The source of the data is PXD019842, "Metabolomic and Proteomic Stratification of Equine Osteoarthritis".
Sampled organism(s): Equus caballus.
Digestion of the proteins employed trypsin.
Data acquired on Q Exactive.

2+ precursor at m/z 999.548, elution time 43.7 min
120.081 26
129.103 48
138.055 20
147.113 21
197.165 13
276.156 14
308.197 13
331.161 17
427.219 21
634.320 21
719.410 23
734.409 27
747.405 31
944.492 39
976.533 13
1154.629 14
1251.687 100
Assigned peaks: imm(F) (120.081), y1-18 (129.103), y1 (147.113), y2 (276.156), LPP internal (308.197), b3 (331.161), PTLD internal (427.219), b6 (634.320), a7 (719.410), b7 (747.405), y8 (944.492), y10 (1154.629), y11 (1251.687)
Putative peptide: KSDVGFLPPLPTLDLEEK, probable
Modifications: none
Formula: C92H148N20O29
Theoretical neutral mass: 1997.0721 Da
Cleavages seen: 7 of 17